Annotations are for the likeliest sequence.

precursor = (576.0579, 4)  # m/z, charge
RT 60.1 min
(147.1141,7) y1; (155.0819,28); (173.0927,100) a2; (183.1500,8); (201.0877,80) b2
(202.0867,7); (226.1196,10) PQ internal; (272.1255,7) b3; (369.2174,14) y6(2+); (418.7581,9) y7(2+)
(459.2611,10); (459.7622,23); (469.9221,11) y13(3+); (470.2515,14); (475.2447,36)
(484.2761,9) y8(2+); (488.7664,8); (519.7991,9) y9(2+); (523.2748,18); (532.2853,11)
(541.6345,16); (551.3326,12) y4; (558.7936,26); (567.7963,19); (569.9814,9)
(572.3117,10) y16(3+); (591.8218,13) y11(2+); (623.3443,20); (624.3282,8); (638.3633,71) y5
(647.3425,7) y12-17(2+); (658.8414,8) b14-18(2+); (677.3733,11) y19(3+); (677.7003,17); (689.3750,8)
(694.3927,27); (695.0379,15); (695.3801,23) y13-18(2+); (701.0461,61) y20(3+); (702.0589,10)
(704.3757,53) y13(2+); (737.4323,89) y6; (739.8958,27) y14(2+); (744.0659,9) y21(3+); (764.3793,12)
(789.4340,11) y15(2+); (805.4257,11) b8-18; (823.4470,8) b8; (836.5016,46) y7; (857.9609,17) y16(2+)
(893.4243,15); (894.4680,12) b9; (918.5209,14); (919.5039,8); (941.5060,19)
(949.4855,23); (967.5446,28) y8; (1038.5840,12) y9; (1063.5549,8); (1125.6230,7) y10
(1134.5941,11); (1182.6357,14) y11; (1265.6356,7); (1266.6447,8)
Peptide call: AEATTLHVAPQGSAMVVSTFRK (almost certain)
Chemical formula: C100H165N29O31S
Theoretical neutral mass: 2300.1947 Da
Explained intensity: 64%
Neutral mass: 2300.202 Da
Residues the ladder does not order: T4-L6, P10-Q11, T19-R21

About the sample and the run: Enzyme: trypsin. Peptides were fragmented with HCD and the spectra were recorded on Orbitrap Fusion Lumos.